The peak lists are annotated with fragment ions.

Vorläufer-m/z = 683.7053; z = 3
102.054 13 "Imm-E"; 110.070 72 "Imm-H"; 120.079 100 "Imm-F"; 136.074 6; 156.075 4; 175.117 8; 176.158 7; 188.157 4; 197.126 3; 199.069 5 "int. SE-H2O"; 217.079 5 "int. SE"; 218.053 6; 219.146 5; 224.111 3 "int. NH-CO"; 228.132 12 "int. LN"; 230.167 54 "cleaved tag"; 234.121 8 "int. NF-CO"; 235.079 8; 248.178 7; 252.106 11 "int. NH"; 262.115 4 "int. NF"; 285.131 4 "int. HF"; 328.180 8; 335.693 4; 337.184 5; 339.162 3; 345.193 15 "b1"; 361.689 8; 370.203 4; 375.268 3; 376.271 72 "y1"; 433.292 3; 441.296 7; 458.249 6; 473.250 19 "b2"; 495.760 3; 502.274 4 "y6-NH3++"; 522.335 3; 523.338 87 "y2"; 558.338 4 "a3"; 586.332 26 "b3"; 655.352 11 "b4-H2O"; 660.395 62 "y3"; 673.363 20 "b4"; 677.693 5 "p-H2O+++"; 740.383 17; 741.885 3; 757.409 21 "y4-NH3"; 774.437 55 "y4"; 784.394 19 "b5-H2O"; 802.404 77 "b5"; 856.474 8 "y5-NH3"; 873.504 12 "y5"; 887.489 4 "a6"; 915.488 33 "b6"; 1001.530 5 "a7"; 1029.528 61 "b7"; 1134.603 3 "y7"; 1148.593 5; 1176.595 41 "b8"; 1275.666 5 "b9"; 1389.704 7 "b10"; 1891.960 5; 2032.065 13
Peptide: (tmt)-DQLSELNFVNHFK(tmt), 99%
Modified residues: a TMT 6/10/11-plex tag on the N-terminus and a TMT 6/10/11-plex tag on K13
Elemental formula: C88[13C]8H147N21[15N]2O26
Intensity explained: 86%
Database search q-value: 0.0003
From protein: UBC core domain-containing protein (NEMVEDRAFT_v1g198482, A7RKM3)
Protein's organism: Nematostella vectensis

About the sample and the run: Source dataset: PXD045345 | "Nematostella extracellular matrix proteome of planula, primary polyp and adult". Organism(s): Nematostella vectensis. The sample: material: decellularized mesoglea (extracellular matrix). Enzyme: trypsin. The data come from Q Exactive.